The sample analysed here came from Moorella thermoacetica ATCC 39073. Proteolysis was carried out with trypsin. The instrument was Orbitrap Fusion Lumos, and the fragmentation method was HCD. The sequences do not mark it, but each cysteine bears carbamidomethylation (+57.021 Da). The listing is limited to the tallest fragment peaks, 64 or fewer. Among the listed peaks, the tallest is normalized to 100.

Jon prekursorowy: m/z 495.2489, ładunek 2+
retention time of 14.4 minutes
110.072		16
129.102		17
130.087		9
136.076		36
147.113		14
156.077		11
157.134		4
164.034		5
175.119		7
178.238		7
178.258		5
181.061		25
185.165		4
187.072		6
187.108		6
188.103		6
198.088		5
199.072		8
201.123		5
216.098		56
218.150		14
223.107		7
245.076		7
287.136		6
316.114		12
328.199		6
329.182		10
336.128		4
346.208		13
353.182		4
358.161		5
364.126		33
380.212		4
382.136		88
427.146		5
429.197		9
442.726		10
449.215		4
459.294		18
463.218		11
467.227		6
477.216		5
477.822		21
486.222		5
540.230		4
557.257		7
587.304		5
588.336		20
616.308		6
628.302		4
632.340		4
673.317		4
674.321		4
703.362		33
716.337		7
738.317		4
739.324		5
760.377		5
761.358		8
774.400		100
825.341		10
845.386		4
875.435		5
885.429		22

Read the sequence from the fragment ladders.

For the precursor at m/z 495.2489 in charge state 2+, the neutral mass is 988.483 Da.

The y series is read from the C-terminus and starts from water plus a proton (19.018):
y1 147.113: +128.095 = K
y2 218.150: +71.037 = A
y3 346.208: +128.058 = Q
y4 459.294: +113.086 = L/I
y5 588.336: +129.042 = E
y6 703.362: +115.026 = D
y7 774.400: +71.038 = A
What remains between the final y ion and the whole peptide (MH+)? 215.09 = a gap that may be N + T, or Q + S (this step gives no order)

b ions: N-terminus first, starting mass one proton (1.007):
b2 216.098: +215.091 = a gap that may be N + T, or Q + S (this step gives no order)
b3 287.136: +71.038 = A

Reading, N- to C-terminus: [gap 215.091]ADELQAK (unresolved stretches are given as masses). L = Leu or Ile.

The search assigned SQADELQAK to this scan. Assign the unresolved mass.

215.091 Da is SQ, whose residues add up to 215.091.
Its calculated mass is 988.483 Da, and the precursor gives 988.483.

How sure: 0.99
Labelled peaks: 129.102 y1-H2O | 130.087 y1-NH3 | 147.113 y1 | 187.072 internal AD | 188.103 a2 | 198.088 b2-H2O | 199.072 b2-NH3 | 201.123 y2-NH3 | 216.098 b2 | 218.150 y2 | 245.076 internal DE | 287.136 b3 | 316.114 internal ADE | 328.199 y3-H2O | 329.182 y3-NH3 | 346.208 y3 | 358.161 internal DEL | 429.197 internal ADEL | 442.726 y8-H2O 2+ | 459.294 y4 | 486.222 internal DELQ | 588.336 y5 | 703.362 y6 | 774.400 y7 | 885.429 y8-NH3